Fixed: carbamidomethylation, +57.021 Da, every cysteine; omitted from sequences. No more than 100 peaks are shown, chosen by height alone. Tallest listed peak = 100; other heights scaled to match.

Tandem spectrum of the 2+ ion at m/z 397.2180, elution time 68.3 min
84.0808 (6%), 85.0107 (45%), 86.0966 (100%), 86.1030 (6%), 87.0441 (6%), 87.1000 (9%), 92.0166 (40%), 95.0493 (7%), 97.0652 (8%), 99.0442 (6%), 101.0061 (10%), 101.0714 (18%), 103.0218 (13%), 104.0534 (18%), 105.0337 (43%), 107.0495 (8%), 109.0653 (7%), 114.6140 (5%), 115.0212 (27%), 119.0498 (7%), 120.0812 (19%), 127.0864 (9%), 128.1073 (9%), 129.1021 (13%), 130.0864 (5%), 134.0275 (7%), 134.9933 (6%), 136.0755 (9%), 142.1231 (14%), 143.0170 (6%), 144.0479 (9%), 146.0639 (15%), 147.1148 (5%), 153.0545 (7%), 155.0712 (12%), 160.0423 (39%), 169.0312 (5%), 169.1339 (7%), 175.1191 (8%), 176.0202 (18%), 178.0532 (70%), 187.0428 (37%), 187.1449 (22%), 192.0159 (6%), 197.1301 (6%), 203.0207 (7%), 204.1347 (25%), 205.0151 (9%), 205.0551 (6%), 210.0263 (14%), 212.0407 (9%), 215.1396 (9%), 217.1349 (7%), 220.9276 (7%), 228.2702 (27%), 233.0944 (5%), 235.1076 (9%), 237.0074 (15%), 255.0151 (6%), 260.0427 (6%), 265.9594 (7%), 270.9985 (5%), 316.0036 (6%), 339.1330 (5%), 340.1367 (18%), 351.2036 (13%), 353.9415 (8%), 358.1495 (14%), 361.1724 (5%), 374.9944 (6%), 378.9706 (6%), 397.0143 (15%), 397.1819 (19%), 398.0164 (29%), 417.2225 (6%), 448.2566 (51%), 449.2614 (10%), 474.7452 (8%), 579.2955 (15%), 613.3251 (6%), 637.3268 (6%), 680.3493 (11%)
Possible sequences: {"LTMPFGK": "99%"}
Molecular formula: C37H60N8O9S
Calculated monoisotopic mass: 792.4204 Da
Precursor error: +1.3 ppm
Protein match: glutathione transferase (LOC112461694, A0A6J1QQH8)
Protein positions: 111-117
Precursor neutral mass: 792.421 Da
Order not shown by the fragments: none
Fragment ions: imm. L/I at 86.0966, y4 at 448.2566, y2 at 204.1347, a2 at 187.1449, imm. F at 120.0812, imm. M at 104.0534, y5 at 579.2955, y1-H2O at 129.1021, y3 at 351.2036, y6 at 680.3493, y4 iso1 at 449.2614, imm. L/I iso1 at 87.1000, b2 at 215.1396, imm. K-NH3 at 84.0808, b2-H2O at 197.1301, y1-NH3 at 130.0864, y1 at 147.1148

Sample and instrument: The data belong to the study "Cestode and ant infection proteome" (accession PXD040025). Sample organism: Temnothorax nylanderi. The proteins were cleaved with trypsin. Instrument: Q Exactive HF (fragmentation by HCD).